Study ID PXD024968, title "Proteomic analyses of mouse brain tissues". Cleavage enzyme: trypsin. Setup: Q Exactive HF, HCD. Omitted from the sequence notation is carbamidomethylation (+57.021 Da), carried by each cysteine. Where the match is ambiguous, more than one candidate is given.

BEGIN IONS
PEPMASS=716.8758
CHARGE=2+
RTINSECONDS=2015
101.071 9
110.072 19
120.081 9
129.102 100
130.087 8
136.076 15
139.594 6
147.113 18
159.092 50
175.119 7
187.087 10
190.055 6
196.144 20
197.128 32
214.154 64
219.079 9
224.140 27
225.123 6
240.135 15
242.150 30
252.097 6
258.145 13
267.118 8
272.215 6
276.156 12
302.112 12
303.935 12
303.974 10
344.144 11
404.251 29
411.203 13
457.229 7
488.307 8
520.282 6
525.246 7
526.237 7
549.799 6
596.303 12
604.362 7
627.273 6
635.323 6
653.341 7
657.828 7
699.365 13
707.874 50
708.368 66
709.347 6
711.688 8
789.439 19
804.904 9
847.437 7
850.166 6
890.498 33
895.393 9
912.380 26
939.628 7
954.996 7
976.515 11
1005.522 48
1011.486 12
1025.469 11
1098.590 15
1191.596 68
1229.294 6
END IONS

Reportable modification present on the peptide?
No modification to report.

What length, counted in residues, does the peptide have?
Residues: 12.

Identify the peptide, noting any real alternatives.
QLWDTANTVKEK [99%]

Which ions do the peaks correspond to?
101.071: a(1); 129.102: y(1)-H2O; 130.087: y(1)-NH3; 147.113: y(1); 159.092: immonium W; 214.154: a(2); 224.140: b(2)-H2O; 225.123: b(2)-NH3; 242.150: b(2); 258.145: y(2)-H2O; 276.156: y(2); 302.112: int(WD); 404.251: y(3); 411.203: b(3)-NH3; 525.246: b(4)-H2O; 596.303: y(10)^2+; 604.362: y(5); 627.273: b(5)-NH3; 707.874: prec-H2O^2+; 708.368: prec-NH3^2+; 789.439: y(7); 890.498: y(8); 1005.522: y(9); 1011.486: b(9)-H2O; 1191.596: y(10)

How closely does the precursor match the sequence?
Expected m/z 716.8752; deviation +0.9 ppm.